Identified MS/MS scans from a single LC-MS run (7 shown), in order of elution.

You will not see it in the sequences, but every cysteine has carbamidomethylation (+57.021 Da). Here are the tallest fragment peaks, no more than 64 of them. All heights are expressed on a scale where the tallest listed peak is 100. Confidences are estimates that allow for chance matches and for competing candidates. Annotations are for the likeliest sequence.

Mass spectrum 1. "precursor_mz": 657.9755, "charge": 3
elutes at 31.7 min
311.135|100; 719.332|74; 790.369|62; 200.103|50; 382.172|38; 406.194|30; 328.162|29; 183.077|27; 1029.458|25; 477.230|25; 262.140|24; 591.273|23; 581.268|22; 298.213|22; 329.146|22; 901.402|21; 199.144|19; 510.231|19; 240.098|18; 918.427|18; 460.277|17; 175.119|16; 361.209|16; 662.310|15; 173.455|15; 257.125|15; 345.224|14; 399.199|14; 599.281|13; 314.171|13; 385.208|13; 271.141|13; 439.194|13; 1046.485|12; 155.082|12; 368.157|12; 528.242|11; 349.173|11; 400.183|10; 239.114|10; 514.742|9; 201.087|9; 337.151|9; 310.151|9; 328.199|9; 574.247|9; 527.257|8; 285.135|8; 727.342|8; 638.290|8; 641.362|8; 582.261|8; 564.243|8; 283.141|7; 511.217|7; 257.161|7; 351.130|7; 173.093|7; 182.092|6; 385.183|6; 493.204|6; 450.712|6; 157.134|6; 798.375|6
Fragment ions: [(262.140, "y2 +DK"), (349.173, "y3 +S"), (406.194, "y4 +G"), (477.230, "y5 +A"), (591.273, "y6 +N"), (662.310, "y7 +A"), (719.332, "y8 +G"), (790.369, "y9 +A"), (918.427, "y10 +Q"), (1046.485, "y11 +Q"), (201.087, "b2 +EA"), (329.146, "b3 +Q"), (400.183, "b4 +A"), (528.242, "b5 +Q"), (599.281, "b6 +A"), (727.342, "b7 +Q"), (798.375, "b8 +A"), (574.247, "y6-NH3"), (901.402, "y10-NH3"), (450.712, "y10-H2O²⁺"), (1029.458, "y11-NH3"), (514.742, "y11-H2O²⁺"), (183.077, "b2-H2O"), (311.135, "b3-H2O"), (382.172, "b4-H2O"), (510.231, "b5-H2O"), (511.217, "b5-NH3"), (581.268, "b6-H2O"), (173.093, "a2"), (200.103, "int(AQ)"), (257.125, "int(QQ)"), (271.141, "int(AQA)"), (328.162, "int(QAQ)"), (385.183, "int(QQQ)"), (399.199, "int(AQAQ)")]
Candidate sequences:
  EAQAQAQAQQQAGANAGSDK: 99%
Formula: C77H126N28O33
Organism: Fusobacterium nucleatum
Order not fixed by the main ion series: E1-A2, D19-K20

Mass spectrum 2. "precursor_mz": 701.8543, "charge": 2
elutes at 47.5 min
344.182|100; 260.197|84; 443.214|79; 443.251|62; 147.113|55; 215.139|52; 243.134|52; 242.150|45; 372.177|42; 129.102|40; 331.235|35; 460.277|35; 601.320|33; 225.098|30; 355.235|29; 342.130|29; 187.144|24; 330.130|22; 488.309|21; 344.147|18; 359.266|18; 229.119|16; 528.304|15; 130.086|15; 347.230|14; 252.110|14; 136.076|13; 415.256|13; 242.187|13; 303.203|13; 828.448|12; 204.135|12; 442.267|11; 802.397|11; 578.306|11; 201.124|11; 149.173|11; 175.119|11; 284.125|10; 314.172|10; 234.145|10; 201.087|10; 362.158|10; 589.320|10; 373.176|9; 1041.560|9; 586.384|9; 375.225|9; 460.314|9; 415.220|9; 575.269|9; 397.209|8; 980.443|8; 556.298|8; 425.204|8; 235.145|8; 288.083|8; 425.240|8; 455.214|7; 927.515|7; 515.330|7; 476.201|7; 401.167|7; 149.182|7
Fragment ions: [(147.113, "y1 +K"), (260.197, "y2 +L"), (375.225, "y3 +D"), (601.320, "y5 +PE"), (828.448, "y8 +GGL"), (927.515, "y9 +V"), (1041.560, "y10 +N"), (225.098, "b2 +SH"), (362.158, "b3 +H"), (476.201, "b4 +N"), (575.269, "b5 +V"), (802.397, "b8 +GGL"), (129.102, "y1-H2O"), (130.086, "y1-NH3"), (242.187, "y2-H2O"), (344.147, "b3-H2O"), (342.130, "int(PED)"), (397.209, "int(GLPE)"), (455.214, "int(LPED)")]
Candidate sequences:
  SHHNVGGLPEDLK: 90%
Formula: C60H95N19O20
Organism: Fusobacterium nucleatum
Order not fixed by the main ion series: S1-H2, G6-L8, P9-E10

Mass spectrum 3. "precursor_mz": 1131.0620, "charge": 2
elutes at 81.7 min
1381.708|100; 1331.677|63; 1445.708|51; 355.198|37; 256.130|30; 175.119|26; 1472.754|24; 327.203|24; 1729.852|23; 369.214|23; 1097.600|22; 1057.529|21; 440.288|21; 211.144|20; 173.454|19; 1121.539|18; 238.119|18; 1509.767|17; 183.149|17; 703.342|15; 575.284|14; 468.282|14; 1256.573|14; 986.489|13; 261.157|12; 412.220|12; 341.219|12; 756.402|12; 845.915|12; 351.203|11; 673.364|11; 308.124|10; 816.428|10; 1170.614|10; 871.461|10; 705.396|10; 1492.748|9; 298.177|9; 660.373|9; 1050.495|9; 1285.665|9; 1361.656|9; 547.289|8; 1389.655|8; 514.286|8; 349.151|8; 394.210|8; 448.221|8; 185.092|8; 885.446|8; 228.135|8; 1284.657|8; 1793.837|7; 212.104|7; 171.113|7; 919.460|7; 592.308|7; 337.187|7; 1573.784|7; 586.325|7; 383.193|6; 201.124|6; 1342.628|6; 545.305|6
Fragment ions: [(175.119, "y1 +R"), (545.305, "y4 +LQE"), (673.364, "y6 +GA"), (1050.495, "y9 +TEM[Oxidation]"), (1445.708, "y13"), (1793.837, "y16 +GYQ"), (211.144, "b2 +IP"), (298.177, "b3 +S"), (369.214, "b4 +A"), (468.282, "b5 +V"), (816.428, "b8 +GYQ"), (756.402, "y7-CH4SO"), (885.446, "y8-CH4SO"), (986.489, "y9-CH4SO"), (1057.529, "y10-CH4SO"), (1170.614, "y11-CH4SO"), (1284.657, "y12-CH4SO"), (1381.708, "y13-CH4SO"), (1509.767, "y14-CH4SO"), (1729.852, "y16-CH4SO"), (351.203, "b4-H2O"), (183.149, "a2"), (341.219, "a4"), (440.288, "a5"), (228.135, "int(AVG)"), (238.119, "int(PSA-H2O)"), (256.130, "int(PSA)"), (349.151, "int(GYQ)"), (355.198, "int(PSAV)"), (412.220, "int(PSAVG)"), (448.221, "int(VGYQ)"), (575.284, "int(PSAVGY)"), (1285.665, "y12-CH4SO iso1")]
Candidate sequences:
  IPSAVGYQPNLATEM[Oxidation]GALQER: 98%
Formula: C97H157N27O33S
Organism: Fusobacterium nucleatum
Order not fixed by the main ion series: I1-P2, G6-Q8, P9-A12, T13-M15, G16-A17, L18-E20

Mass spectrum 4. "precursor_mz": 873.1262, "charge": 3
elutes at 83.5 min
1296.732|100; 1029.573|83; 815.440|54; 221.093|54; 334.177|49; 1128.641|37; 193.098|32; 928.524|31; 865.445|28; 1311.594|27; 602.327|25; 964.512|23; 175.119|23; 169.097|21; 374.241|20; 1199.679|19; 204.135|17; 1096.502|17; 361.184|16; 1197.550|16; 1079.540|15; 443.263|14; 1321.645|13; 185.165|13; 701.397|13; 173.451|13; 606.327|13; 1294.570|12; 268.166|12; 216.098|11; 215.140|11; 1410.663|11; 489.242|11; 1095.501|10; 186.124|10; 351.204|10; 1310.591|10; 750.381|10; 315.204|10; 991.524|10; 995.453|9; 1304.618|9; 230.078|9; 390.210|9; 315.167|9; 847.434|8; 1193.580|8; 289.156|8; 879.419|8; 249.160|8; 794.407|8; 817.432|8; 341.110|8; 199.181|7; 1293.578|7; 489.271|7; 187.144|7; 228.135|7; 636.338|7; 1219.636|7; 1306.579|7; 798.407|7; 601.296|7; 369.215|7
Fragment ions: [(175.119, "y1 +R"), (361.184, "y3 +GE"), (489.242, "y4 +Q"), (602.327, "y5 +L"), (701.397, "y6 +V"), (351.204, "y6²⁺"), (815.440, "y7 +N"), (928.524, "y8 +I"), (1029.573, "y9 +T"), (1128.641, "y10 +V"), (1199.679, "y11 +A"), (1296.732, "y12 +P"), (443.263, "b4"), (606.327, "b5 +Y"), (794.407, "b7 +ST"), (865.445, "b8 +A"), (964.512, "b9 +V"), (1079.540, "b10 +D"), (1193.580, "b11 +N"), (1321.645, "b12 +Q"), (798.407, "y7-NH3"), (847.434, "b8-H2O"), (1304.618, "b12-NH3"), (169.097, "int(PA)"), (187.144, "int(TI-CO)"), (215.140, "int(TI)"), (216.098, "int(SQ)"), (228.135, "int(QV)"), (230.078, "int(DN)"), (268.166, "int(PAV)"), (315.167, "int(SQV)"), (369.215, "int(PAVT)")]
Candidate sequences:
  KSQVYSTAVDNQPAVTINVLQGER: 99%
Formula: C112H185N33O39
Organism: Fusobacterium nucleatum
Order not fixed by the main ion series: K1-V4, S6-T7, G22-E23
Probably mixed in: GYLVNTTDENFDGLGK/2 at m/z 871.92, with y2 204.135, b2 221.093, b3 334.177, y4 374.241, y5 489.271, y6 636.338, y7 750.381, y8 879.419, y10 1095.501, y12 1310.591

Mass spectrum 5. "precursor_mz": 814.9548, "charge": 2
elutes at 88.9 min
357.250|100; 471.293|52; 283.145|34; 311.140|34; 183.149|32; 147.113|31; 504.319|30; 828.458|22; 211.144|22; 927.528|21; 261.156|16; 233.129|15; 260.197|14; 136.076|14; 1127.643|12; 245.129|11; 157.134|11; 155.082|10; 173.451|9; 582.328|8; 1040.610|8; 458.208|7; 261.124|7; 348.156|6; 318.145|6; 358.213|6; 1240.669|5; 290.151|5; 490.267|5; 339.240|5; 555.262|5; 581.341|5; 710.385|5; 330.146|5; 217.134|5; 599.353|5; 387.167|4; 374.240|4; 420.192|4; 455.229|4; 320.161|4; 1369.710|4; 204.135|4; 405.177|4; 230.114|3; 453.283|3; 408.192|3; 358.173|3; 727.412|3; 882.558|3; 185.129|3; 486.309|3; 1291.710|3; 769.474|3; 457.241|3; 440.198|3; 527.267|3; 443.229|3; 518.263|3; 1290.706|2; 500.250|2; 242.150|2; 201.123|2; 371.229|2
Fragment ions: [(147.113, "y1 +K"), (204.135, "y2 +G"), (261.156, "y3 +G"), (374.240, "y4 +L"), (471.293, "y5 +P"), (599.353, "y6 +Q"), (727.412, "y7 +Q"), (828.458, "y8 +T"), (927.528, "y9 +V"), (1040.610, "y10 +L"), (1127.643, "y11 +S"), (1290.706, "y12 +Y"), (185.129, "b2 +AI"), (242.150, "b3 +G"), (582.328, "y6-NH3"), (710.385, "y7-NH3"), (157.134, "a2"), (318.145, "int(GPY)"), (330.146, "int(PYS-H2O)"), (348.156, "int(PYS)"), (358.173, "int(TQQ)"), (405.177, "int(GPYS)"), (455.229, "int(TQQP)"), (457.241, "int(VTQQ)"), (136.076, "immonium Y"), (1291.710, "y12 iso1")]
Candidate sequences:
  AIGPYSLVTQQPLGGK: 99%
Formula: C74H121N19O22
Organism: Fusobacterium nucleatum
Order not fixed by the main ion series: A1-I2

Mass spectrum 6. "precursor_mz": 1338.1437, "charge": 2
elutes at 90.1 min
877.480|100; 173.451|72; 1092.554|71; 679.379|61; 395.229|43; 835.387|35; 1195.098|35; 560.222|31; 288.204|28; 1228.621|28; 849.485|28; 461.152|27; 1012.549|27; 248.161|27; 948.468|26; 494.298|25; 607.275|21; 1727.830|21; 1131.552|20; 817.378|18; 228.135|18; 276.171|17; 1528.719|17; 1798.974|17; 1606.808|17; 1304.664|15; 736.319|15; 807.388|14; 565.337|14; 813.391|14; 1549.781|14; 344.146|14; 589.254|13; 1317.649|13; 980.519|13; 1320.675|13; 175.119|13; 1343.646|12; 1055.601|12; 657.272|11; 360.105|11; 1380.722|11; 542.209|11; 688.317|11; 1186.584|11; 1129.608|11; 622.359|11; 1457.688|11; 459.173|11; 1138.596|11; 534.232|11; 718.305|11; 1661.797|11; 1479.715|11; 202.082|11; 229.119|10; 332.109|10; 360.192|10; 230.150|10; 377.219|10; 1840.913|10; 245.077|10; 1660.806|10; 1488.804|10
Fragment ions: [(248.161, "y2 +TK"), (395.229, "y3 +F"), (494.298, "y4 +V"), (565.337, "y5 +A"), (622.359, "y6 +G"), (679.379, "y7 +G"), (849.485, "y9 +GL"), (1012.549, "y10 +Y"), (1228.621, "y12 +SE"), (1343.646, "y13 +D"), (1457.688, "y14 +N"), (1528.719, "y15 +A"), (1727.830, "y17 +AQ"), (1840.913, "y18 +I"), (276.171, "b2 +FK"), (377.219, "b3 +T"), (607.275, "b5 +DD"), (736.319, "b6 +E"), (835.387, "b7 +V"), (948.468, "b8 +I"), (230.150, "y2-H2O"), (360.192, "b3-NH3"), (718.305, "b6-H2O"), (817.378, "b7-H2O"), (807.388, "a7"), (228.135, "int(GLG)"), (229.119, "int(EV)"), (245.077, "int(DE)"), (332.109, "int(TDD)"), (344.146, "int(DEV)"), (360.105, "int(DDE)"), (459.173, "int(DDEV)"), (461.152, "int(TDDE)")]
Candidate sequences:
  FKTDDEVIAQANDSEYGLGGAVFTK: 99%
Formula: C118H179N29O42
Organism: Fusobacterium nucleatum
Order not fixed by the main ion series: F1-K2, A9-Q10, S14-E15, G17-L18, T24-K25

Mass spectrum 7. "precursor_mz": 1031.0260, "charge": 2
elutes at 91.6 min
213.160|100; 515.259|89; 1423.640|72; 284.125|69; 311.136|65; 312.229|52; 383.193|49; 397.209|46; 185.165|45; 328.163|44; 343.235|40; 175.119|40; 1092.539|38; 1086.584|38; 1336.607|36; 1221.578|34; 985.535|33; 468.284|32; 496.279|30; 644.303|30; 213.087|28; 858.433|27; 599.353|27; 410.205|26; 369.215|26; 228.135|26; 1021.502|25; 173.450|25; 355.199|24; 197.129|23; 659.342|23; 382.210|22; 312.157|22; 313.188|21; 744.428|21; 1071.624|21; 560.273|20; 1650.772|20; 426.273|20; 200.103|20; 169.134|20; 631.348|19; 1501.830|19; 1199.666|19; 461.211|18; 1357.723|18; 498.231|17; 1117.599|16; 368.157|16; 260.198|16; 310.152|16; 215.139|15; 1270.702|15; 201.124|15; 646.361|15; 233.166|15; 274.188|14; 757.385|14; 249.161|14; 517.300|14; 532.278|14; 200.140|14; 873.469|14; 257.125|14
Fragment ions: [(175.119, "y1 +R"), (274.188, "y2 +V"), (599.353, "y5 +PVE"), (985.535, "y9"), (1086.584, "y10 +T"), (1199.666, "y11 +L"), (1270.702, "y12 +A")]
Candidate sequences:
  GESTLDTSALTGESLPVEVR: 90%
Formula: C86H145N23O35
Organism: Fusobacterium nucleatum
Order not fixed by the main ion series: G1-S8, G12-L15, P16-E18

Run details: Source organism: Fusobacterium nucleatum subsp. nucleatum ATCC 23726. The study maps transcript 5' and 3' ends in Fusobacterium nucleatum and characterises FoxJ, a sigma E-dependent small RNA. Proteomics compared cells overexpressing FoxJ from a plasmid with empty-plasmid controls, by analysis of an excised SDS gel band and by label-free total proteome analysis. Sample conditions: strain: ATCC 23726; material: cells; genome: NZ_CP028109.1. Digestion: trypsin. MS/MS on Orbitrap Fusion, fragmentation by HCD.